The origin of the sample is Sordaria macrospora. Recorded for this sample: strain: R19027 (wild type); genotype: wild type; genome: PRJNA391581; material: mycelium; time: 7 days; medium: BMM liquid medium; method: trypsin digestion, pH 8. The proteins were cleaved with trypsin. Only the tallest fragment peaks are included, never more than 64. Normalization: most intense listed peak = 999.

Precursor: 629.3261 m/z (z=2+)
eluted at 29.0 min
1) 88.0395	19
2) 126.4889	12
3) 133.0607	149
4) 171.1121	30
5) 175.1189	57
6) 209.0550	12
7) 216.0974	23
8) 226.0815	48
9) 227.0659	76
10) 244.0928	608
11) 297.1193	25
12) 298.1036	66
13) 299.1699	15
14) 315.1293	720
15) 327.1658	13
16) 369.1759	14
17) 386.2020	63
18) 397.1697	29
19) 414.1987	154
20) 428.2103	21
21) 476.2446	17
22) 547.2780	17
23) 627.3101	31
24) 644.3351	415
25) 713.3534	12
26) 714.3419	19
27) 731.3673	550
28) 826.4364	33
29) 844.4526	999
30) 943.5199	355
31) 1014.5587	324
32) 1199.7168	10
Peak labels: y(1) +R at 175.1189 | y(4) +ATE at 476.2446 | y(5) +A at 547.2780 | y(6) +P at 644.3351 | y(7) +S at 731.3673 | y(8) +L at 844.4526 | y(9) +V at 943.5199 | y(10) +A at 1014.5587 | b(2) +DQ at 244.0928 | b(3) +A at 315.1293 | b(4) +V at 414.1987 | y(6)-17 at 627.3101 | y(7)-18 at 713.3534 | y(7)-17 at 714.3419 | y(8)-18 at 826.4364 | b(2)-18 at 226.0815 | b(2)-17 at 227.0659 | b(3)-18 at 297.1193 | b(3)-17 at 298.1036 | b(4)-17 at 397.1697 | a(1) at 88.0395 | a(2) at 216.0974 | a(4) at 386.2020 | int AV at 171.1121 | int QAV at 299.1699 | int SPAA at 327.1658
Best candidate: DQAVLSPAATER - 0.99
Explained intensity: 96% | Bonds covered: 8 of 11 | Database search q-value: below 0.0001 | Source protein: Cholesterol oxidase (SMACR_07547, A0A8S8ZZV0) | Position in protein: 1278-1289 | Order not shown by the fragments: D1-Q2, A9-E11